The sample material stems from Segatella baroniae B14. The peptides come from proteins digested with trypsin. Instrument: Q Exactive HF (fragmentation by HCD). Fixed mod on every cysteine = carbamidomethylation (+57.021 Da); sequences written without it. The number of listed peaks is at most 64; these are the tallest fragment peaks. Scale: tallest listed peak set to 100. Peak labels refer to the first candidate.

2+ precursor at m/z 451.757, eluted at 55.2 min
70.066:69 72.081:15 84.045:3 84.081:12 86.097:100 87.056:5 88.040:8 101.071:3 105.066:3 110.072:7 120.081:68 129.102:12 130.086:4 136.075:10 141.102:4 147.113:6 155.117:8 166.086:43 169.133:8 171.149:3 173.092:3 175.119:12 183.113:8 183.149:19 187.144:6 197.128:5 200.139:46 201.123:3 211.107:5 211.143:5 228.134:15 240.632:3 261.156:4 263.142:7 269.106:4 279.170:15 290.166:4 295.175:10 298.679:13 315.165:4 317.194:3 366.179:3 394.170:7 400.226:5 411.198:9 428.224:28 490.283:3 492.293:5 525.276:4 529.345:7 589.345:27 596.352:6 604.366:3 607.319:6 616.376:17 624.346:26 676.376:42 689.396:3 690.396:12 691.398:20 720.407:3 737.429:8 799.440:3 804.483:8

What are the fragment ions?
166.09 -> y(1) +F, 279.17 -> y(2) +L, 428.22 -> b(4), 525.28 -> b(5) +P, 263.14 -> b(5)++, 624.35 -> b(6) +V, 737.43 -> b(7) +L, 411.20 -> b(4)-NH3, 607.32 -> b(6)-NH3, 720.41 -> b(7)-NH3, 596.35 -> a(6), 169.13 -> int PV-CO, 197.13 -> int PV, 70.07 -> P immonium, 72.08 -> V immonium, 84.05 -> Q-NH3 immonium, 84.08 -> K-NH3 immonium, 86.10 -> L/I immonium, 87.06 -> N immonium, 101.07 -> Q immonium, 120.08 -> F immonium

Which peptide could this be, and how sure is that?
* KGNQPVLF (90%)